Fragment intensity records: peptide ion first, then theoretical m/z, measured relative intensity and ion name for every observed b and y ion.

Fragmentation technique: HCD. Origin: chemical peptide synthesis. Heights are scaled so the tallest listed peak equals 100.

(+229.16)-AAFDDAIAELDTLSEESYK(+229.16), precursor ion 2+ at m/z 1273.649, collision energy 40
301.207; 35 b1
372.244; 33 b2
376.276; 33 y1
519.313; 13 b3
539.339; 19 y2
626.371; 29 y3
634.340; 40 b4
749.367; 100 b5
755.414; 18 y4
820.404; 59 b6
884.456; 9 y5
933.488; 36 b7
971.488; 22 y6
1004.525; 21 b8
1084.572; 9 y7
1133.568; 22 b9
1185.620; 18 y8
1246.652; 6 b10
1300.647; 8 y9
1361.679; 13 b11
1413.731; 8 y10
1462.726; 4 b12
1542.774; 4 y11
1575.810; 2 b13
1613.811; 9 y12
1726.895; 2 y13
1797.932; 3 y14
1912.959; 2 y15

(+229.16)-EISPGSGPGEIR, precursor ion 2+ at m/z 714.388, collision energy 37
175.119; 63 y1
288.203; 40 y2
359.213; 100 b1
435.227; 2 y9++
472.297; 49 b2
474.267; 2 y4
559.329; 61 b3
571.320; 14 y5
628.341; 13 y6
656.382; 1 b4
713.403; 15 b5
772.395; 14 y8
800.435; 21 b6
857.457; 38 b7
869.448; 68 y9
956.480; 53 y10
1011.531; 8 b9
1069.564; 48 y11
1140.573; 28 b10
1253.657; 13 b11

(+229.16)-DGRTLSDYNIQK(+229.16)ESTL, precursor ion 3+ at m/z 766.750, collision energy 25
233.150; 2 y2
279.664; 1 b3++
330.187; 2 b4++
345.197; 7 b1
386.729; 2 b5++
430.245; 2 b6++
487.759; 100 b7++
524.316; 2 y7++
569.291; 4 b8++
626.312; 13 b9++
682.854; 11 b10++
746.883; 10 b11++
806.482; 7 y5
925.512; 3 b12++
934.541; 6 y6
977.526; 6 y15++
990.034; 1 b13++
1047.625; 2 y7
1161.668; 1 y8
1324.731; 12 y9

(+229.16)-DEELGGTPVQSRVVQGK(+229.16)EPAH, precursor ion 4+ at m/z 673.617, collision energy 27
156.077; 96 y1
227.114; 6 y2
324.167; 31 y3
345.197; 5 b1
434.248; 5 y6++
453.209; 2 y4
474.240; 9 b2
498.277; 2 y7++
522.297; 2 y12+++
547.811; 2 y8++
587.670; 100 y14+++
603.282; 48 b3
621.353; 9 y15+++
640.360; 4 y16+++
659.367; 8 y17+++
675.396; 3 y10++
697.062; 2 y18+++
716.366; 22 b4
718.912; 9 y11++
747.086; 5 b17+++
749.889; 2 b12++
773.388; 15 b5
782.941; 20 y12++
790.101; 35 b18+++
799.423; 2 b13++
822.452; 5 b19+++
830.409; 34 b6
832.476; 12 y13++
846.131; 64 b20+++
848.957; 2 b14++
867.489; 2 y6
881.002; 76 y14++
912.986; 2 b15++
931.457; 26 b7
960.037; 2 y16++
988.547; 7 y17++

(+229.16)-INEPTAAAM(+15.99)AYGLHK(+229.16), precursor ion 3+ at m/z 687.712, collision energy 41
257.171; 50 y2++
313.713; 5 y3++
342.224; 8 y4++
343.254; 15 b1
376.276; 100 y1
423.755; 8 y5++
457.297; 15 b2
459.274; 5 y6++
513.335; 64 y2
586.340; 54 b3
626.419; 10 y3
683.440; 34 y4
784.440; 19 b5
846.503; 13 y5
855.477; 26 b6
917.541; 9 y6
926.514; 18 b7
997.552; 13 b8
1144.587; 1 b9

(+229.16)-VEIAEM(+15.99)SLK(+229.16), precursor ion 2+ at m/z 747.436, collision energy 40
329.239; 47 b1
376.276; 46 y1
458.281; 100 b2
489.360; 29 y2
571.365; 40 b3
576.392; 26 y3
642.402; 40 b4
723.427; 1 y4
771.445; 35 b5
852.470; 1 y5
918.480; 2 b6
923.507; 7 y6
1005.512; 1 b7
1036.591; 4 y7

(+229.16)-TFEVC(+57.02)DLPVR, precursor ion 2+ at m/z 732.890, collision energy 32
175.119; 25 y1
274.187; 1 y2
331.218; 15 b1
371.240; 13 y3
478.286; 6 b2
484.324; 100 y4
599.351; 3 y5
607.329; 23 b3
706.397; 14 b4
759.382; 4 y6
858.450; 9 y7
866.428; 4 b5
981.455; 73 b6
987.493; 5 y8
1094.539; 14 b7
1134.561; 10 y9
1191.592; 2 b8
1290.660; 5 b9

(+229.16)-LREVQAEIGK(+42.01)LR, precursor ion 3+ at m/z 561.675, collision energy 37
175.119; 52 y1
250.181; 12 b2++
288.203; 12 y2
314.703; 18 b3++
343.254; 5 b1
364.237; 12 b4++
428.266; 21 b5++
458.309; 19 y3
463.785; 9 b6++
515.330; 69 y4
528.306; 53 b7++
584.848; 25 b8++
613.359; 34 b9++
628.414; 100 y5
698.411; 49 b10++
754.954; 21 b11++
757.457; 34 y6
828.494; 37 y7
855.525; 6 b5
956.552; 11 y8
1055.605; 22 b7
1225.710; 7 b9

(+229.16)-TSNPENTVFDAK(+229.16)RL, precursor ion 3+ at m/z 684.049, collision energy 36
288.203; 4 y2
323.234; 2 y3++
331.218; 17 b1
358.753; 100 y4++
416.266; 7 y5++
418.250; 13 b2
489.800; 7 y6++
532.293; 74 b3
539.335; 5 y7++
589.858; 6 y8++
629.346; 3 b4
645.461; 2 y3
646.880; 22 y9++
711.401; 2 y10++
716.498; 18 y4
758.388; 29 b5
759.927; 31 y11++
816.949; 6 y12++
831.525; 7 y5
860.465; 19 y13++
872.431; 13 b6
881.972; 5 b12++
973.479; 11 b7
978.593; 16 y6
1072.547; 4 b8
1077.662; 7 y7
1178.709; 4 y8
1219.616; 1 b9
1292.752; 4 y9
1334.643; 11 b10
1405.680; 1 b11
1518.848; 4 y11